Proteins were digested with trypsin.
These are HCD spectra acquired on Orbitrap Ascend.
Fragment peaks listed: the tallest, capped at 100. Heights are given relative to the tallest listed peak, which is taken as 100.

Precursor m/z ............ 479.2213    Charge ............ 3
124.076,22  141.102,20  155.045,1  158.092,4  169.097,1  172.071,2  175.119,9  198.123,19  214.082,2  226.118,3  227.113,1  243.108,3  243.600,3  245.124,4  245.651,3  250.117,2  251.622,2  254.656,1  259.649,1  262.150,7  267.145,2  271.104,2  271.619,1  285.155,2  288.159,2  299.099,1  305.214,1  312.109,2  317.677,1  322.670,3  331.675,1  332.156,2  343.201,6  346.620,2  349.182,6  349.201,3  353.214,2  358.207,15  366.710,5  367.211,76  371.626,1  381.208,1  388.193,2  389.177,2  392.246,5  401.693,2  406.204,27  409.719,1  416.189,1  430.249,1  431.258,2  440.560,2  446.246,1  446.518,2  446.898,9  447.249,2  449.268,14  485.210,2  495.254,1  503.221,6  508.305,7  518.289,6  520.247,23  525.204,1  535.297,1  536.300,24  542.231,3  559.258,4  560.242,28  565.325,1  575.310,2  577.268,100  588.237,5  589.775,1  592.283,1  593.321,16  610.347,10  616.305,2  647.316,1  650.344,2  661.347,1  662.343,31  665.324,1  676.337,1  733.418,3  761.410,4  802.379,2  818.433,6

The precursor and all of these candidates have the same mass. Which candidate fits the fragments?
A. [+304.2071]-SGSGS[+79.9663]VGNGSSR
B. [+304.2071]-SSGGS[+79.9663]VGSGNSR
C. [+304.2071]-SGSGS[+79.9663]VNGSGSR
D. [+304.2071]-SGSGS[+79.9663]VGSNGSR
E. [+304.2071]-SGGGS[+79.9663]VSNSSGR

Option: A; peptide: [+304.2071]-SGSGS[+79.9663]VGNGSSR.

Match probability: 0.95
Peak annotations: {"y1-NH3": 158.092, "int GN": 172.071, "y1": 175.119, "y2-NH3": 245.124, "y5-H2O 2+": 251.622, "y2": 262.150, "cleaved tag": 305.214, "y3-NH3": 332.156, "y3": 349.182, "y4-H2O": 388.193, "y4-NH3": 389.177, "b1": 392.246, "y9-H3PO4 2+": 401.693, "y4": 406.204, "b2-H2O": 431.258, "b2": 449.268, "y5-NH3": 503.221, "a3": 508.305, "b3-H2O": 518.289, "y5": 520.247, "b3": 536.300, "y6-H2O": 559.258, "y6-NH3": 560.242, "a4": 565.325, "b4-H2O": 575.310, "y6": 577.268, "b4": 593.321, "b5-H3PO4": 662.343, "y7": 676.337, "b6-H3PO4": 761.410, "y9-H3PO4": 802.379, "b7-H3PO4": 818.433}